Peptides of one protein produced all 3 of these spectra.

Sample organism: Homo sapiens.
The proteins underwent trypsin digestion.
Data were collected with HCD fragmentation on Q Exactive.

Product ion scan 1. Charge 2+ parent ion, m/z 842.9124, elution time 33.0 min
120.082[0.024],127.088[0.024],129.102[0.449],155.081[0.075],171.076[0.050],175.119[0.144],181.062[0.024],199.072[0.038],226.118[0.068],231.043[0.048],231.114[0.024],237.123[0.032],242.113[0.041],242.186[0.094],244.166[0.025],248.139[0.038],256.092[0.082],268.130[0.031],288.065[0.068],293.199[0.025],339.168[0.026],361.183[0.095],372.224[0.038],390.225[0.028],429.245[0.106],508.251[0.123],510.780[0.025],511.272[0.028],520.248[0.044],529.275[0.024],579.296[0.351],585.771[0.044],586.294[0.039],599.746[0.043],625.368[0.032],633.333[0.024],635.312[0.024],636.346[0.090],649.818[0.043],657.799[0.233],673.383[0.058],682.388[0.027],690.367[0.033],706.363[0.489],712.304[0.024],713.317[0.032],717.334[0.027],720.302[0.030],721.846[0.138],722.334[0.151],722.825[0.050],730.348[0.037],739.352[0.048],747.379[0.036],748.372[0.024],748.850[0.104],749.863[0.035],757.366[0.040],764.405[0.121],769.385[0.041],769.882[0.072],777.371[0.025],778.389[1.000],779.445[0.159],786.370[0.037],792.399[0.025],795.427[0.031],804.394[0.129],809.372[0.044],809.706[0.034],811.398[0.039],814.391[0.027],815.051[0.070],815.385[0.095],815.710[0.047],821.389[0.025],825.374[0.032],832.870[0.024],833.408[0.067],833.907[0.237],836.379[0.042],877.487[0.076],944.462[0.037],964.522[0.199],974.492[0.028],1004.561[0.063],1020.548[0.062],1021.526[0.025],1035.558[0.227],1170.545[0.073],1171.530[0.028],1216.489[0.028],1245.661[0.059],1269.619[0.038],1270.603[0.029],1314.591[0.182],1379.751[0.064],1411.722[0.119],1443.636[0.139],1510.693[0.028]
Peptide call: LKC[+305.0682]ASLQKFGER [90%]
Fragment assignments: 175.12 is y1 +R | 361.18 is y3 +GE | 508.25 is y4 +F | 636.35 is y5 +K | 764.41 is y6 +Q | 877.49 is y7 +L | 964.52 is y8 +S | 1035.56 is y9 +A | 1443.64 is y10 +C[+305.0682] | 786.37 is y11^2 +K | 242.19 is b2 +LK | 1510.69 is b11 | 747.38 is y6-NH3 | 713.32 is y10-H2O^2 | 777.37 is y11-H2O^2 | 833.91 is p-H2O^2 | 120.08 is imm(F)

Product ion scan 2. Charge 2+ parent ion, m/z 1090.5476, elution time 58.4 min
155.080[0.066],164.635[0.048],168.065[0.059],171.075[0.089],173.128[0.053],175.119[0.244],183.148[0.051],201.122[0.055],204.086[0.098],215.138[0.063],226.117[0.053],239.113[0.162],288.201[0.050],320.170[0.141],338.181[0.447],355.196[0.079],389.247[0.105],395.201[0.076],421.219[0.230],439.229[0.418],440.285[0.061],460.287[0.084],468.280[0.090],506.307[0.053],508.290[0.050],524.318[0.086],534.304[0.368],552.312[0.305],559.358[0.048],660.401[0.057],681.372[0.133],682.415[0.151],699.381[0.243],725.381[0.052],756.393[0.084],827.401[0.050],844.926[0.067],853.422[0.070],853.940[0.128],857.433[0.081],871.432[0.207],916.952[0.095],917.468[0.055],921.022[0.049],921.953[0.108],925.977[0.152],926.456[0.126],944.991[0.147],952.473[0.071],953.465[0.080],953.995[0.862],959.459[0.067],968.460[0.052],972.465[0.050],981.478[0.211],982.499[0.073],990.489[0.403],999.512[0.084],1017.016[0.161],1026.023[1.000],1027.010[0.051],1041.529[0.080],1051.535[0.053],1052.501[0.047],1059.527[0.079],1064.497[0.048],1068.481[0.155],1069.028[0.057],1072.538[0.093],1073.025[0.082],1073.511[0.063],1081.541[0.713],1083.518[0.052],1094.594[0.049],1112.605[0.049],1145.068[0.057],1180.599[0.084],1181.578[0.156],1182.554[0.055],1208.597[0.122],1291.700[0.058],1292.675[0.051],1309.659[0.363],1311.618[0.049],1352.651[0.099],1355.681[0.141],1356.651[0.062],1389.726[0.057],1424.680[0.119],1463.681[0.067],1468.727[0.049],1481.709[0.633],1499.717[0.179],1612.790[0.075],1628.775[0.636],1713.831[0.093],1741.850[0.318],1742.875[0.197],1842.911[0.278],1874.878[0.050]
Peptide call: SLHTLFGDKLC[+305.0682]TVATLR [90%]
Fragment assignments: 175.12 is y1 +R | 288.20 is y2 +L | 389.25 is y3 +T | 460.29 is y4 +A | 559.36 is y5 +V | 660.40 is y6 +T | 1068.48 is y7 +C[+305.0682] | 1181.58 is y8 +L | 1309.66 is y9 +K | 1424.68 is y10 +D | 1481.71 is y11 +G | 1628.78 is y12 +F | 1741.85 is y13 +L | 1842.91 is y14 +T | 921.95 is y14^2 | 990.49 is y15^2 +H | 201.12 is b2 +SL | 338.18 is b3 +H | 439.23 is b4 +T | 552.31 is b5 +L | 699.38 is b6 +F | 756.39 is b7 +G | 871.43 is b8 +D | 999.51 is b9 +K | 1112.61 is b10 +L | 1463.68 is y11-H2O | 981.48 is y15-H2O^2 | 320.17 is b3-H2O | 421.22 is b4-H2O | 534.30 is b5-H2O | 681.37 is b6-H2O | 853.42 is b8-H2O | 982.50 is b9-NH3 | 1094.59 is b10-H2O | 1874.88 is b15-H2O | 173.13 is a2 | 524.32 is a5 | 1081.54 is p-H2O^2 | 215.14 is internal-TL | 239.11 is internal-HT

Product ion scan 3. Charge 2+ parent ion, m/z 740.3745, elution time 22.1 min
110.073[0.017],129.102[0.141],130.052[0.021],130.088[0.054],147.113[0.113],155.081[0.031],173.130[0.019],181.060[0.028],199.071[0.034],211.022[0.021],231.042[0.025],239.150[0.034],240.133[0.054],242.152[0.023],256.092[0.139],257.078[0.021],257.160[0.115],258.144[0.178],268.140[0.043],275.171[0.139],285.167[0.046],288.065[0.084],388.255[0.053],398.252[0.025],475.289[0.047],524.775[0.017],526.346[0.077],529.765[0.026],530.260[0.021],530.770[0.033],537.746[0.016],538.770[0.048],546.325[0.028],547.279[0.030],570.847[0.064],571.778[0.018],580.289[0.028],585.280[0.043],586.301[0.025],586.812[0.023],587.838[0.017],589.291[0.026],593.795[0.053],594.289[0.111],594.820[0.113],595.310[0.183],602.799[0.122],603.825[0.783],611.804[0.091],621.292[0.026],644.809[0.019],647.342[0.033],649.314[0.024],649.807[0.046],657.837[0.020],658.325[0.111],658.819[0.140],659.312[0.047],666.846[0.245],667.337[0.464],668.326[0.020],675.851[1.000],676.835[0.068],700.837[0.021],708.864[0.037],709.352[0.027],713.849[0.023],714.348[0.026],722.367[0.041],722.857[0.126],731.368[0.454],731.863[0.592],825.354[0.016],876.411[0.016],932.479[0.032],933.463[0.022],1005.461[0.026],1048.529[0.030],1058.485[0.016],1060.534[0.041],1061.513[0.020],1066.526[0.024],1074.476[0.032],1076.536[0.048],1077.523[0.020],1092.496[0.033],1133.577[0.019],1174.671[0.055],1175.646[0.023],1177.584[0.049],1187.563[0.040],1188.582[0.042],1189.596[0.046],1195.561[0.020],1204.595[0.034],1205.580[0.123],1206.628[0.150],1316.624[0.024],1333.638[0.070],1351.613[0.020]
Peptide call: QRLKC[+305.0682]ASLQK [90%]
Fragment assignments: 147.11 is y1 +K | 275.17 is y2 +Q | 388.26 is y3 +L | 475.29 is y4 +S | 546.33 is y5 +A | 285.17 is b2 +QR | 398.25 is b3 +L | 526.35 is b4 +K | 1005.46 is b6 +C[+305.0682]A | 1092.50 is b7 +S | 1205.58 is b8 +L | 1333.64 is b9 +Q | 129.10 is y1-H2O | 130.09 is y1-NH3 | 257.16 is y2-H2O | 258.14 is y2-NH3 | 1177.58 is y8-H2O | 589.29 is y8-H2O^2 | 667.34 is y9-H2O^2 | 268.14 is b2-NH3 | 1074.48 is b7-H2O | 537.75 is b7-H2O^2 | 1187.56 is b8-H2O | 594.29 is b8-H2O^2 | 1316.62 is b9-NH3 | 658.33 is b9-H2O^2 | 731.37 is p-H2O^2 | 731.86 is p-NH3^2

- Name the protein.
  Albumin (ALB, P02768).

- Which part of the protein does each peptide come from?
  SLHTLFGDKLCTVATLR (89-105), QRLKCASLQK (220-229), LKCASLQKFGER (222-233).

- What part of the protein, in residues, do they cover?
  Sequence coverage is 5% (31 of 609 residues).